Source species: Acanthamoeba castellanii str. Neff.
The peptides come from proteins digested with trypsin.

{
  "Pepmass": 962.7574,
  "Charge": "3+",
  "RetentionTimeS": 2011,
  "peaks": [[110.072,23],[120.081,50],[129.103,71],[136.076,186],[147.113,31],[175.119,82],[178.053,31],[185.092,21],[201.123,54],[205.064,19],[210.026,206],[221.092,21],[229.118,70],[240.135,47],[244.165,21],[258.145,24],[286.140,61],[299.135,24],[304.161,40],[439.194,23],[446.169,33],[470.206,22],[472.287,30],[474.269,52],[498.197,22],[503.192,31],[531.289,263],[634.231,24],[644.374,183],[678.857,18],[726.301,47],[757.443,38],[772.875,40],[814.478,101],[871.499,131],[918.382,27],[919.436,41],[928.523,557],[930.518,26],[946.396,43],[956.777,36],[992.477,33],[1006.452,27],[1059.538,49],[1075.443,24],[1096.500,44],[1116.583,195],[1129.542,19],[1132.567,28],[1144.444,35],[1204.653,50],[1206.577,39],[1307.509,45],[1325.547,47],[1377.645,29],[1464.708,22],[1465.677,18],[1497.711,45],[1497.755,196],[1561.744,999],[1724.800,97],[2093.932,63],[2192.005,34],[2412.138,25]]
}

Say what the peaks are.
175.119: y1; 304.161: y2; 474.269: y4; 531.289: y5; 644.374: y6; 814.478: y8; 871.499: y9; 928.523: y10; 1116.583: y12; 1377.645: y15; 1464.708: y16; 1561.744: y17; 1724.800: y18; 229.118: b2; 286.140: b3; 726.301: b7; 946.396: b9; 1075.443: b10; 1325.547: b12; 1497.755: y17-CH4SO; 1144.444: b11-H2O; 1307.509: b12-H2O; 201.123: a2; 258.145: a3; 185.092: int PS; 205.064: int GM[Oxidation]; 221.092: int GY; 299.135: int PSGG; 446.169: int PSGGM[Oxidation]; 503.192: int PSGGM[Oxidation]G; 136.076: immonium Y

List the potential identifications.
DLGYGGYGYESYPSGGM[Oxidation]GMGGGLLGGIER, probability 85%

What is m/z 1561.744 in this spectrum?
You are looking at y17 at m/z 1561.744, which corresponds to the last 17 residues (PSGGMGMGGGLLGGIER), charge 1+.

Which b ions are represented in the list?
b2, b3, b7, b9, b10 and b12.

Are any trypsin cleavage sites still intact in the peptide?
It has none.

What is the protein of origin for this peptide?
Hsp20/alpha crystallin superfamily protein (ACA1_209250, L8GZP5), residues 169 to 197.